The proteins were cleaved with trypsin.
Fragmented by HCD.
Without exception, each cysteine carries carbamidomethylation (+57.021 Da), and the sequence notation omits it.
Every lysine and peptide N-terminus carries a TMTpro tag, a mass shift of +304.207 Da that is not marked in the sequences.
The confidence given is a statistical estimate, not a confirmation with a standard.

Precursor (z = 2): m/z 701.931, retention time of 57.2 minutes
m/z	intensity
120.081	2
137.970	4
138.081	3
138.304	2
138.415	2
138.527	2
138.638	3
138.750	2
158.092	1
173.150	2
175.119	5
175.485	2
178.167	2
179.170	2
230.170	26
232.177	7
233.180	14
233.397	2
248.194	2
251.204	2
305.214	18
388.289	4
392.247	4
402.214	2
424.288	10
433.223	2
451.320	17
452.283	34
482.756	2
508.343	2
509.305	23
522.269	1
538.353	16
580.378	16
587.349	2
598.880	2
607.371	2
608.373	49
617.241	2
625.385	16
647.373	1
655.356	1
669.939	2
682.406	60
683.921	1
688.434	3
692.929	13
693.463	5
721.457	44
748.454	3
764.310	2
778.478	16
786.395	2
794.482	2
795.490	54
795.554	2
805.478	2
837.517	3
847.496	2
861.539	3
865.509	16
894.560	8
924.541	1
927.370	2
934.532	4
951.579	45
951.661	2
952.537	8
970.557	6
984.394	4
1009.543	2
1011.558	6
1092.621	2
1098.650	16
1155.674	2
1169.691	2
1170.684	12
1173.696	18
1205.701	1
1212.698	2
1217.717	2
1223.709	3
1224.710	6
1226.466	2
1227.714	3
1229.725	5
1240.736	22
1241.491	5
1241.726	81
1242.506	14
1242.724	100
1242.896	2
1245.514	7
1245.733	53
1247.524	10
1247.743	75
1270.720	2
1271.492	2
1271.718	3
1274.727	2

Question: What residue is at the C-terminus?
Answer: Residue: lysine (K).

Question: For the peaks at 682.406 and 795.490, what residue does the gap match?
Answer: The distance between the peaks is 113.084, which fits the residue mass of leucine or isoleucine (L/I), 113.084.

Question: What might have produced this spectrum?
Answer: FGVLGSSK (confident, 99%)

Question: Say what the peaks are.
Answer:
451.32  y1
538.35  y2
625.39  y3
682.41  y4
795.49  y5
894.56  y6
951.58  y7
452.28  b1
509.31  b2
608.37  b3
721.46  b4
778.48  b5
865.51  b6
952.54  b7
607.37  y3-H2O
847.50  b6-H2O
934.53  b7-H2O
424.29  a1
580.38  a3
693.46  a4
837.52  a6
692.93  precursor-H2O 2+
120.08  imm F
305.21  whole tag

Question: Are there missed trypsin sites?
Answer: None present.